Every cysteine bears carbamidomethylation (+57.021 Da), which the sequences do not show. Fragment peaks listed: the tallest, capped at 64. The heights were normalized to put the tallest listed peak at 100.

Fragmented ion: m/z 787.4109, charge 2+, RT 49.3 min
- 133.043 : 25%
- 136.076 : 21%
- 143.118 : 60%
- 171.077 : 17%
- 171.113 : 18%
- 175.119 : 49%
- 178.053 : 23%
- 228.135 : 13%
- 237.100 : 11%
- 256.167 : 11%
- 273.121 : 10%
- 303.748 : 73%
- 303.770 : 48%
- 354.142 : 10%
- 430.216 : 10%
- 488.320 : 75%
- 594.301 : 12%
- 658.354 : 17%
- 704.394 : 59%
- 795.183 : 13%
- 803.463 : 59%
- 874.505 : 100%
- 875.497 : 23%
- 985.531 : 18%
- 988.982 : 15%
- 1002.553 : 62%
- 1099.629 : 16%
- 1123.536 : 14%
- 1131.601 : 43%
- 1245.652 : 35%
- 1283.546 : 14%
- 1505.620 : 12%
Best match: GIGTNEQAVTDVLTR (0.90)
Molecular formula: C65H112N20O25
Mass error: -2.2 ppm
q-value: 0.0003
Source protein: Annexin (LOC100052045, A0A5F5Q0A5)
Protein positions: 36-50
Taxon: Equus caballus
Measured neutral mass: 1572.807 Da
Residues whose order the peaks leave open: G1-I2, T10-D11, V12-T14
Annotated peaks: a2+ at 143.118, b2+ at 171.113, y1+ at 175.119, b3+ at 228.135, internal GTN at 273.121, y4+ at 488.320, y6+ at 704.394, y7+ at 803.463, y8+ at 874.505, y9-NH3+ at 985.531, y9+ at 1002.553, y10+ at 1131.601, y11+ at 1245.652

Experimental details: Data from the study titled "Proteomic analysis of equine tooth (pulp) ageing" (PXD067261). The analysed material came from Equus caballus. Label-free proteomics of horse cheek tooth dental pulp to characterise protein changes with ageing and dental disease. Teeth came from mature adult, old healthy and diseased (apical infection) horses, with old healthy teeth as age-matched controls for disease. Peptides were generated by digestion with trypsin. Measured on Q Exactive HF.